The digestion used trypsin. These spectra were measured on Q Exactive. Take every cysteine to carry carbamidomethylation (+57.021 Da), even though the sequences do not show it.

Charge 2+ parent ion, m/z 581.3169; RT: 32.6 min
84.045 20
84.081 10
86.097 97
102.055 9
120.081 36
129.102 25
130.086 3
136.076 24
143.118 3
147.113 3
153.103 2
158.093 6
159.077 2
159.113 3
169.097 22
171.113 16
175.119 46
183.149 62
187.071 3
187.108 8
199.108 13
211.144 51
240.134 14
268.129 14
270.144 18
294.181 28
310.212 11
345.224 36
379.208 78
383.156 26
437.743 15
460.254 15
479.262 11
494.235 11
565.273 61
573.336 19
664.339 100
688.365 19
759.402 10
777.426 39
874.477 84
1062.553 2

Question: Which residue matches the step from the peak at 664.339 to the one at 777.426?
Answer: A residue mass of 113.084, that of leucine or isoleucine (L/I), matches the observed gap of 113.087.

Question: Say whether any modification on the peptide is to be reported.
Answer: Negative.

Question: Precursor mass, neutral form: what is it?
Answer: (m/z − 1.00728) × 2 = 1160.619 Da.

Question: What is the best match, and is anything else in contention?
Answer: VSTPLVADFGR, very strong

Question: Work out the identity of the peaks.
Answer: y6 = 664.34; immonium L/I = 86.10; y8 = 874.48; y3 = 379.21; internal PL-CO = 183.15; y5 = 565.27; internal PL = 211.14; y1 = 175.12; y7 = 777.43; immonium F = 120.08; b2-H2O = 169.10; b3-H2O = 270.14; internal VA = 171.11; y8++ = 437.74; internal TP = 199.11; y9-H2O++ = 479.26; y4 = 494.24; internal PLV = 310.21; b2 = 187.11; y1-NH3 = 158.09; a2 = 159.11; internal AD = 187.07; internal VA-CO = 143.12; internal AD-CO = 159.08; y10 = 1062.55